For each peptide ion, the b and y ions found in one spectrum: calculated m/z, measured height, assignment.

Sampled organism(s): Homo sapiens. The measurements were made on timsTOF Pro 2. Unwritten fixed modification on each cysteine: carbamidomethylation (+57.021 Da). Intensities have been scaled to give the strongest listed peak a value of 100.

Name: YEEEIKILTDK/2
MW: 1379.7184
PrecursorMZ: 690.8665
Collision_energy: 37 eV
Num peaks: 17
262.14 61 y2
293.11 31 b2
363.19 100 y3
422.16 55 b3
476.27 37 y4
551.20 88 b4
589.36 68 y5
664.28 44 b5
717.45 34 y6
830.53 36 y7
905.46 29 b7
959.58 48 y8
1018.55 21 b8
1088.62 19 y9
1119.59 41 b9
1217.66 66 y10
1234.62 60 b10

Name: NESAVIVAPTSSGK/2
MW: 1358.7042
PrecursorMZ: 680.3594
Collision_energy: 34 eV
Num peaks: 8
244.09 28 b2
576.30 34 y6
614.31 72 b6
647.34 60 y7
746.40 100 y8
859.49 40 y9
958.56 34 y10
1116.63 39 y12

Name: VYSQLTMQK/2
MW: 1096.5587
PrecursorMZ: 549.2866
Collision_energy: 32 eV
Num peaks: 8
263.14 68 b2
350.17 51 b3
406.21 32 y3
507.26 63 y4
620.34 44 y5
748.40 61 y6
835.43 100 y7
998.50 69 y8

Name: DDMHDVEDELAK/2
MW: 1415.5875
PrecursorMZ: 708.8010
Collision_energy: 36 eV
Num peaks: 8
331.23 53 y3
460.28 58 y4
614.19 100 b5
803.41 72 y7
918.44 49 y8
957.33 49 b8
1086.37 98 b9
1270.49 8 b11